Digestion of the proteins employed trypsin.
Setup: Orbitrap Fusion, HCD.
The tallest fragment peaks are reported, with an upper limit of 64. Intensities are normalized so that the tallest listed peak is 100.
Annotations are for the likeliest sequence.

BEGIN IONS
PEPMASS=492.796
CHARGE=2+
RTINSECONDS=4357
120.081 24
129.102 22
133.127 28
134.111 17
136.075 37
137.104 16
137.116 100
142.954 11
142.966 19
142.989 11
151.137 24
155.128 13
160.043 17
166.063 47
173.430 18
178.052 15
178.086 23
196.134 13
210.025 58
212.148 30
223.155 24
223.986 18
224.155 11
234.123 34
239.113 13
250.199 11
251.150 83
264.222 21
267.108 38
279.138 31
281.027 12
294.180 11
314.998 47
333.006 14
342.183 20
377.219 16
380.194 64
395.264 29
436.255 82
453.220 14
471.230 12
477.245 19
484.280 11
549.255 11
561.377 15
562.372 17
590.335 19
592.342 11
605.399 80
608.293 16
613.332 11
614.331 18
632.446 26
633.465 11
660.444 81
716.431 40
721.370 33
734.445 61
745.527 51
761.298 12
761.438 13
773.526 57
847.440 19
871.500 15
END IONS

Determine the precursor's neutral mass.
A neutral mass of 983.577 Da follows from (m/z − 1.00728) × 2.

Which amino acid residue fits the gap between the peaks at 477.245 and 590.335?
The gap comes to 113.090. The residue that fits is leucine or isoleucine (L/I), residue mass 113.084.

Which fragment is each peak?
y_1 151.14, y_2 264.22, y_3 395.26, y_5 605.40, y_6 734.45, y_7 871.50, y_7^2+ 436.26, b_2 251.15, b_3 380.19, b_4 477.25, b_5 590.34, b_6 721.37, y_1-H2O 133.13, y_1-NH3 134.11, y_6-H2O 716.43, a_2 223.16, parent-NH3^2+ 484.28, int PIM 342.18, int EPIM 471.23

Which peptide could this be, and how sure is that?
IHEPIMLK(+4) (0.99)